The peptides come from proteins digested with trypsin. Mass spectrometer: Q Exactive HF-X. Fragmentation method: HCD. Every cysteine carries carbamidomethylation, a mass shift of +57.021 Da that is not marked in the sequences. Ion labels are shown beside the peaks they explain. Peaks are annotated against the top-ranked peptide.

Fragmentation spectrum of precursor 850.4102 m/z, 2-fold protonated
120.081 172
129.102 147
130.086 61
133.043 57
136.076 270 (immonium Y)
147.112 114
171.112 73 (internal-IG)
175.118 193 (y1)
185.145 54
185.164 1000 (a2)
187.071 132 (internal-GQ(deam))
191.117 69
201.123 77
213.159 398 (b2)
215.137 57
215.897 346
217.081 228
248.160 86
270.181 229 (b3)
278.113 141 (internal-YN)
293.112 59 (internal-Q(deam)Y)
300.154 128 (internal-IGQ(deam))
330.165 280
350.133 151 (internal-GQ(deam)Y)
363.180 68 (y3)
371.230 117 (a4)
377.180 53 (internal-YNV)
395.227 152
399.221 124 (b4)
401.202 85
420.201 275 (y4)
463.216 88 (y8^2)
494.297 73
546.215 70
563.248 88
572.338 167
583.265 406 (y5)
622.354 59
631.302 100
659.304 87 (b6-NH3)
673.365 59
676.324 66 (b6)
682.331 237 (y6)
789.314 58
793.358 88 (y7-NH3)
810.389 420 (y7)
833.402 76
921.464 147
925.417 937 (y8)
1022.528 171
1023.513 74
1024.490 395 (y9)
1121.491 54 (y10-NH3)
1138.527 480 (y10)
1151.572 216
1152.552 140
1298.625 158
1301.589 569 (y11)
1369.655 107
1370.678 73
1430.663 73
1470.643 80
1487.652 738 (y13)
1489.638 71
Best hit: VIGQ(deam)YNVDQVYGGMR 0.99
Error: +1.3 ppm; Explained intensity: 66%; Precursor neutral mass: 1698.806 Da